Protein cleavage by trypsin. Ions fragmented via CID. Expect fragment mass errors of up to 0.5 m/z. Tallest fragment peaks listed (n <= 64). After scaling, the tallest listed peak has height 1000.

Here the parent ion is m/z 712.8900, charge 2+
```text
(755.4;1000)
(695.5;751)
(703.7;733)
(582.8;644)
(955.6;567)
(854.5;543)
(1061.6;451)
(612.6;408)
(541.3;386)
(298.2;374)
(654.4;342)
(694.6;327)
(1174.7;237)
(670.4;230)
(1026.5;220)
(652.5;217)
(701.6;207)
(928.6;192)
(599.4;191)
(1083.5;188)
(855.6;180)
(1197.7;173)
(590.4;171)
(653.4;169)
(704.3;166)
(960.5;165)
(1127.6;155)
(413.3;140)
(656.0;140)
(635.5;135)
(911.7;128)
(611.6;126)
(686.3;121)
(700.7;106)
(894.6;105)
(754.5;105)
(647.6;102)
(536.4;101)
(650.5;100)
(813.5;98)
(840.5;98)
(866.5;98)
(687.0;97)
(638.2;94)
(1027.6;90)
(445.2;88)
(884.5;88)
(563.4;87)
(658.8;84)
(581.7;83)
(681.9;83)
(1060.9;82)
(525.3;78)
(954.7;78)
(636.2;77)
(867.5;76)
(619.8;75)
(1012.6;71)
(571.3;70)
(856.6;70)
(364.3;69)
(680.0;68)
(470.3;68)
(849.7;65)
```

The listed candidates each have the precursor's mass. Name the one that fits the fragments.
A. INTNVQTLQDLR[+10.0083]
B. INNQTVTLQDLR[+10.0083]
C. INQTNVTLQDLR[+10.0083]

B, INNQTVTLQDLR[+10.0083]. Matches among the b and y ions: 12 for A, 17 for B and 14 for C.

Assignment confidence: high, 99%
What each peak is:
- y6, 755.4
- precursor-H2O++, 703.7
- y8, 955.6
- y7, 854.5
- y4, 541.3
- y2, 298.2
- y5, 654.4
- b6, 670.4
- y10++, 599.4
- y9, 1083.5
- y7 isotope, 855.6
- y10, 1197.7
- b10, 1127.6
- y3, 413.3
- b8-H2O, 866.5
- b8, 884.5
- b9, 1012.6
- b5, 571.3
- b4, 470.3